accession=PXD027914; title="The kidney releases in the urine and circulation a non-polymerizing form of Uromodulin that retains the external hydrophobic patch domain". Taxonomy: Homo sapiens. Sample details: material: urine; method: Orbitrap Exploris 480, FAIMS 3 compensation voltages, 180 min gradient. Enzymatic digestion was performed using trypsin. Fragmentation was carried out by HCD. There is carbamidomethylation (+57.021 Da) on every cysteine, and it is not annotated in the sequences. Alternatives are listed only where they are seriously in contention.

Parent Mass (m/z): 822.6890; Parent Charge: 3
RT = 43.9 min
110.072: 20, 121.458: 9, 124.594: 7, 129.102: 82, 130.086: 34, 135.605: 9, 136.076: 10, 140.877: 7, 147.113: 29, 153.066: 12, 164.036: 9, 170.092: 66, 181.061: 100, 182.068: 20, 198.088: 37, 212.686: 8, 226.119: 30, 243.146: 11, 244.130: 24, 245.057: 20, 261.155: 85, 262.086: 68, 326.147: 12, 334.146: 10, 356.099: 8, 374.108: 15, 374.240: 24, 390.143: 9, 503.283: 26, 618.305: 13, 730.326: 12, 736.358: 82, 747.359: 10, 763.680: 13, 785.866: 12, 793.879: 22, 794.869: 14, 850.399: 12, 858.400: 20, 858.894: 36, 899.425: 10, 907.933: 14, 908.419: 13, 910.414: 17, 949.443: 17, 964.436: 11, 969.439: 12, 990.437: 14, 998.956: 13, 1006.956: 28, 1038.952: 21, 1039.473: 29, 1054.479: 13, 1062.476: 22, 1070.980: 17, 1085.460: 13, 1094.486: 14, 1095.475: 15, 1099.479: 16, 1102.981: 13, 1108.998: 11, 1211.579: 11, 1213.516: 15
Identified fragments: 129.102 is y1-H2O, 130.086 is y1-NH3, 136.076 is imm(Y), 147.113 is y1, 198.088 is b2-CH4SO, 243.146 is y2-H2O, 244.130 is y2-NH3, 245.057 is b2-NH3, 261.155 is y2, 262.086 is b2, 326.147 is b3-CH4SO, 374.240 is y3, 390.143 is b3, 503.283 is y4, 618.305 is y5, 730.326 is y6-NH3, 736.358 is y11++, 747.359 is y6, 793.879 is y12++, 858.400 is y13++, 899.425 is y14-NH3++, 907.933 is y14++, 910.414 is y7, 1038.952 is y16++, 1094.486 is y17-NH3++, 1102.981 is y17++
Proposed peptide: NM(ox)QDM(ox)VEDYRNKYEDEINK
Confidence: very high, 99%
Molecular formula: C101H156N28O40S2 | Explained intensity: 51% | Cleavages seen: 13 of 18 | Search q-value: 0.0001 | Measured neutral mass: 2465.045 Da | Order taken from the database: N1-M2, D4-M5, Y9-K12